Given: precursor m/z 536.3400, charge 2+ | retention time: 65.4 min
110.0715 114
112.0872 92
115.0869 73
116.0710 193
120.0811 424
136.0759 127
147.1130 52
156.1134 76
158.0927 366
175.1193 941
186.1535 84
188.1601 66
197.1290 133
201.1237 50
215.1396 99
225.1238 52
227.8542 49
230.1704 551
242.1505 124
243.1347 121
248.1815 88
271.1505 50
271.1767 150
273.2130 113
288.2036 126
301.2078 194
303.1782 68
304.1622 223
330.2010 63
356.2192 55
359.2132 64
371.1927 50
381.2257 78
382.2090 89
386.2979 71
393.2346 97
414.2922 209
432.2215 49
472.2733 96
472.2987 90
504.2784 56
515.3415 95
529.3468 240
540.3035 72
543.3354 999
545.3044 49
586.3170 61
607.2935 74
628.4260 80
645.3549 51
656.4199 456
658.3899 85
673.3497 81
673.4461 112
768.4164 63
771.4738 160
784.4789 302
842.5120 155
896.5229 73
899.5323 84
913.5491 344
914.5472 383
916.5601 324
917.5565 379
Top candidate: (+229.16)-ALELQIR
How sure: 95%
PTMs: a TMT 6/10/11-plex tag on the N-terminus
Chemical formula: C45[13C]4H87N12[15N]O13
Calculated mass: 1070.6651 Da
Error: +0.3 ppm
Bond coverage: 6 of 6
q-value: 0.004
Organism: Drosophila melanogaster
Measured neutral mass: 1070.665 Da
Residues whose order the peaks leave open: none
Peak annotations: 112.0872: imm. R-NH3 | 158.0927: y1-NH3 | 175.1193: y1 | 215.1396: int(LE-CO) | 225.1238: int(LE-H2O) | 230.1704: whole tag | 242.1505: int(LQ) | 243.1347: int(LE) | 271.1767: y2-NH3 | 273.2130: a1 | 288.2036: y2 | 301.2078: b1 | 356.2192: int(LEL) | 371.1927: int(ELQ) | 386.2979: a2 | 414.2922: b2 | 515.3415: a3 | 529.3468: y4 | 543.3354: b3 | 628.4260: a4 | 656.4199: b4 | 658.3899: y5 | 771.4738: y6 | 784.4789: b5

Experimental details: Derived from Drosophila melanogaster. Recorded for this sample: extract: iPOND streptavidin pull-down of EdU-labelled nascent chromatin; multiplexed conditions: EdU pulse and thymidine chase replicates. Cleaved with trypsin. Tandem mass spectra were obtained by HCD.